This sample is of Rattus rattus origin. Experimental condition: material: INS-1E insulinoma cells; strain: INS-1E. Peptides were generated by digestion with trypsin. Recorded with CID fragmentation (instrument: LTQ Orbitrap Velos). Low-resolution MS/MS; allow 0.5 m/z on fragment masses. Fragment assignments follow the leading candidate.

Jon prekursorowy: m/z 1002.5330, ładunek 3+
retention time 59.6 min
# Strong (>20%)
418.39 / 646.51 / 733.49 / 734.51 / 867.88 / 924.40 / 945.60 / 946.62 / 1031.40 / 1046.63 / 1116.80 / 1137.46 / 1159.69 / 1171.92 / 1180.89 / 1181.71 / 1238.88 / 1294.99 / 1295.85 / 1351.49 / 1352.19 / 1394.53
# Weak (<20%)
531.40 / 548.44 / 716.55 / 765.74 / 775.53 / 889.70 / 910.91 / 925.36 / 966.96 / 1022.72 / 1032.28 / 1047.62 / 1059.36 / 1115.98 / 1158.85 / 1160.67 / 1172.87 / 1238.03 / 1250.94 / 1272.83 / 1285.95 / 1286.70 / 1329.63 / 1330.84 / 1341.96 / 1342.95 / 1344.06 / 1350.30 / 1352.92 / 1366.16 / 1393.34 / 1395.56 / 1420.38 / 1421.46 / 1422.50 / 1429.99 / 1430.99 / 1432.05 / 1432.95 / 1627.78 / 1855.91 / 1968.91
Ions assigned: 733.49 = y6 | 945.60 = y8 | 1046.63 = y9 | 1159.69 = y10 | 1272.83 = y11 | 1059.36 = y18++ | 1115.98 = y19++ | 1180.89 = y20++ | 1238.03 = y21++ | 1294.99 = y22++ | 418.39 = b1 | 531.40 = b2 | 646.51 = b3 | 775.53 = b4 | 889.70 = b5 | 765.74 = b10++ | 867.88 = b12++ | 924.40 = b13++ | 1031.40 = b15++ | 1137.46 = b17++ | 1250.94 = b19++ | 1366.16 = b21++ | 1171.92 = y20-H2O++ | 1285.95 = y22-H2O++ | 734.51 = y6 isotope | 946.62 = y8 isotope | 1047.62 = y9 isotope | 1160.67 = y10 isotope
Best match: (+304.21)-IIDENNLQREFGILTPDNLTETR (prob. 0.99)
Monoisotopic mass: 3004.5772 Da; Share of listed intensity explained: 55%; Backbone bonds with an ion: 13 of 22; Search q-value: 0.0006; Neutral mass: 3004.577 Da; Order not fixed by the main ion series: N6-E10, F11-G12, P16-D17, N18-L19, T20-E21, T22-R23